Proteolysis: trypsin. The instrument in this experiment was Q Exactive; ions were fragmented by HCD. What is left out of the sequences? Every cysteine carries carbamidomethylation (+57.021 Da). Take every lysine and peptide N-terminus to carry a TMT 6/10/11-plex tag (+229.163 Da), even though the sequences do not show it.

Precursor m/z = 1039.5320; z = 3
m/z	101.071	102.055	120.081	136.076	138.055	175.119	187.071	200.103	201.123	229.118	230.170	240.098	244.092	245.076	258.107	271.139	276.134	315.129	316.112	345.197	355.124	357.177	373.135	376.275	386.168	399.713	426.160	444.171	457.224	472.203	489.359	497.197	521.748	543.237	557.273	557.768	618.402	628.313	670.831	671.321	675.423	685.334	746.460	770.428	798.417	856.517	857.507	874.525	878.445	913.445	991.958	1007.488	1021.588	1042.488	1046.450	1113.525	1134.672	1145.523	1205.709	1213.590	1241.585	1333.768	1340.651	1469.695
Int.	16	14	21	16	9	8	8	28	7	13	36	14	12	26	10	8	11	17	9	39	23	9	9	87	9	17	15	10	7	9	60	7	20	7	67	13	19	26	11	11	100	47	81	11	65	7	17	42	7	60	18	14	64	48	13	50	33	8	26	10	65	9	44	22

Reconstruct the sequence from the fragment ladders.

Given a precursor m/z of 1039.5320 and a charge of 3+, the neutral mass equals 3115.574 Da.

We read the y series from the C-terminus, starting from water plus a proton (19.018):
y1 376.275: +357.257 = K(+229.16)
y2 489.359: +113.084 = L/I
y3 618.402: +129.043 = E
y4 675.423: +57.021 = G
y5 746.460: +71.037 = A
y6 874.525: +128.065 = Q
y7 1021.588: +147.063 = F
y8 1134.672: +113.084 = L/I
y9 1205.709: +71.037 = A
y10 1333.768: +128.059 = Q
Spacing between the final y ion and MH+: 1782.81 = an unresolved gap

Take a proton (1.007) as the start and read the b series from the N-terminus:
b1 345.197: +344.190 = D with the terminal +229.16
b3 557.273: +212.076 = possibly D + P
b4 628.313: +71.040 = A
b5 685.334: +57.021 = G
b6 798.417: +113.083 = L/I
b7 913.445: +115.028 = D
b8 1042.488: +129.043 = E
b9 1113.525: +71.037 = A
b10 1241.585: +128.060 = Q
b11 1340.651: +99.066 = V
b12 1469.695: +129.044 = E

Given the precursor mass, the b ion at 1469.695 and the y ion at 1333.768 break bonds that are 314.13 apart: possibly Q + W

Sequence with mass gaps: D[212.076]AGLDEAQVE[314.13]QALFQAGELK. L = Leu or Ile.

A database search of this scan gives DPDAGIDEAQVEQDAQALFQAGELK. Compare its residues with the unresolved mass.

The gap of 212.076 is PD, calculated 212.080.
The gap of 314.13 is QDA, calculated 314.123.
The peptide's calculated mass is 3115.572 Da.

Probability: 99%
Peak annotations:
101.071 → immonium Q
102.055 → immonium E
120.081 → immonium F
187.071 → int(DA)
200.103 → int(AQ)
201.123 → int(ID-CO)
229.118 → int(ID)
230.170 → tag ion
240.098 → int(EQ-H2O)
244.092 → int(QD)
245.076 → int(DE)
258.107 → int(EQ)
271.139 → int(AQA)
276.134 → int(FQ)
315.129 → int(QDA)
316.112 → int(DEA)
345.197 → b1
355.124 → int(EQD-H2O)
357.177 → int(QVE)
373.135 → int(EQD)
376.275 → y1
386.168 → int(DAQA)
444.171 → int(DEAQ)
472.203 → int(VEQD)
489.359 → y2
557.273 → b3
618.402 → y3
628.313 → b4
675.423 → y4
685.334 → b5
746.460 → y5
770.428 → a6
798.417 → b6
874.525 → y6
913.445 → b7
1021.588 → y7
1042.488 → b8
1113.525 → b9
1134.672 → y8
1205.709 → y9
1213.590 → a10
1241.585 → b10
1333.768 → y10
1340.651 → b11
1469.695 → b12